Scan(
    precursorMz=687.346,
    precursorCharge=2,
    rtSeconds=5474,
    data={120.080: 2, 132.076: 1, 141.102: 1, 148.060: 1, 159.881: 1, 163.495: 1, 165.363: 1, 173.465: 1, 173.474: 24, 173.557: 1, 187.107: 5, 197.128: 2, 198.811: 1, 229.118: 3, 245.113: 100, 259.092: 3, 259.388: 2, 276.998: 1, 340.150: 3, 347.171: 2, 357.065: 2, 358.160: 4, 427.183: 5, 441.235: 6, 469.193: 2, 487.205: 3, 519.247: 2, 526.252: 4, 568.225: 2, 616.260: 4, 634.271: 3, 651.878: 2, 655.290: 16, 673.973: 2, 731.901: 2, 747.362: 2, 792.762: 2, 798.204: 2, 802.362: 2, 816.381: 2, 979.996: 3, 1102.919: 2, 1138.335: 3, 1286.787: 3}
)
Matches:
- EEVEFISVPVPE (prob. 99%)
Calculated mass: 1372.6762 Da | Bond coverage: 8 of 11 | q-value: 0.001 | Stretches of unproven order: S7-V8, P9-V10
What each peak is:
148.060 → y1
245.113 → y2
441.235 → y4
259.092 → b2
358.160 → b3
487.205 → b4
634.271 → b5
747.362 → b6
340.150 → b3-H2O
469.193 → b4-H2O
616.260 → b5-H2O
816.381 → b7-H2O
187.107 → int SV
197.128 → int VP
229.118 → int EV
120.080 → F immonium

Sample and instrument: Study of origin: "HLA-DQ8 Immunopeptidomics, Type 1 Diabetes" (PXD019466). Taxonomy: Homo sapiens. Conditions of this sample: material: B lymphoblastoid cells (EBV-transformed), HLA-DQ8 immunopurified peptides; extract: anti-HLA-DQ immunoaffinity, acid elution. The analysis was done without digesting the sample with a protease. Spectra from Orbitrap Fusion.